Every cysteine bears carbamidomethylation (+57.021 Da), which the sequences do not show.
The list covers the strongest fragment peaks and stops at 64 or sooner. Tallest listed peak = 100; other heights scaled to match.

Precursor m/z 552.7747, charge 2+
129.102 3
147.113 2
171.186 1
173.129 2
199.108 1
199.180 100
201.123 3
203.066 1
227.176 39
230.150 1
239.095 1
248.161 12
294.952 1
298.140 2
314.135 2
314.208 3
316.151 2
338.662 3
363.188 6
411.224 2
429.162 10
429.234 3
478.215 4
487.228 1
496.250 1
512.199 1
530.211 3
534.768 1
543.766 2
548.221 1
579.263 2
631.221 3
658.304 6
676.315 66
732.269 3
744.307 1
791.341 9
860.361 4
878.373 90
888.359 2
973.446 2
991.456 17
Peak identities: y1-H2O (129.102), y1 (147.113), int. LS-CO (173.129), int. PT (199.108), a2 (199.180), int. LS (201.123), int. SD (203.066), b2 (227.176), y2-H2O (230.150), y2 (248.161), int. LSD-H2O (298.140), int. DPT (314.135), b3 (314.208), int. LSD (316.151), y6²⁺ (338.662), y3 (363.188), b4-H2O (411.224), int. DPTD (429.162), b4 (429.234), y4 (478.215), y9-H2O²⁺ (487.228), int. PTDDT (530.211), precursor-H2O²⁺ (543.766), y5 (579.263), y6-H2O (658.304), y6 (676.315), y7 (791.341), y8-H2O (860.361), y8 (878.373), y9-H2O (973.446), y9 (991.456)
What it could be:
  ILSDPTDDTK	99%
PTMs: none; Elemental formula: C46H77N11O20; Calculated monoisotopic mass: 1103.5346 Da; Intensity explained: 96%; Bond coverage: 9 of 9; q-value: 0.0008; Observed mass: 1103.535 Da; Residues whose order the peaks leave open: none

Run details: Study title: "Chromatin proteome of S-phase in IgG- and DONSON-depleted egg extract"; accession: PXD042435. The biological material was derived from Xenopus laevis. Recorded for this sample: material: egg extract replicating chromatin; fraction: band 02. The sample was digested using trypsin. Mass spectrometer used: Orbitrap Fusion Lumos.